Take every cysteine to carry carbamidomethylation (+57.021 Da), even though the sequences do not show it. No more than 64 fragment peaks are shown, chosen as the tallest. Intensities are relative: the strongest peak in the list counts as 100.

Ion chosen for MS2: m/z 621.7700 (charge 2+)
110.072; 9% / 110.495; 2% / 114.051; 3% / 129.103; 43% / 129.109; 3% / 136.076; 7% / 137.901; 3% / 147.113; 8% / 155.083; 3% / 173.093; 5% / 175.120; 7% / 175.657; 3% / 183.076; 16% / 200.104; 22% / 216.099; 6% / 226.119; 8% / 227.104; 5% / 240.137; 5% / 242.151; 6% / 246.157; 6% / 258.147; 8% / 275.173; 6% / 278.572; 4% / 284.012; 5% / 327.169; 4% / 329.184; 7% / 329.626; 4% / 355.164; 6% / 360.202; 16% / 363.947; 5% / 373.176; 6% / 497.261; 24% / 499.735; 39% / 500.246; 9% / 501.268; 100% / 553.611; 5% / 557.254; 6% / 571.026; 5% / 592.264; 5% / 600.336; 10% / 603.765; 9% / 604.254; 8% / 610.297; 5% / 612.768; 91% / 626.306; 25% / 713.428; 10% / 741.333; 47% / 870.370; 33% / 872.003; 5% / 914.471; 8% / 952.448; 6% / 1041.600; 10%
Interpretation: EDKEDEHNAR - 90%
Error: -1.5 ppm
Bond coverage: 9 of 9
Precursor neutral mass: 1241.525 Da
Explained peaks: 110.072 (imm(H)), 175.120 (y1+), 240.137 (KE-H2O internal), 246.157 (y2+), 258.147 (KE internal), 355.164 (b3-H2O+), 360.202 (y3+), 373.176 (b3+), 497.261 (y4+), 499.735 (y8++), 557.254 (y9++), 612.768 (precursor-H2O++), 626.306 (y5+), 741.333 (y6+), 870.370 (y7+)

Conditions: The sample comes from Homo sapiens. Acquired with HCD fragmentation.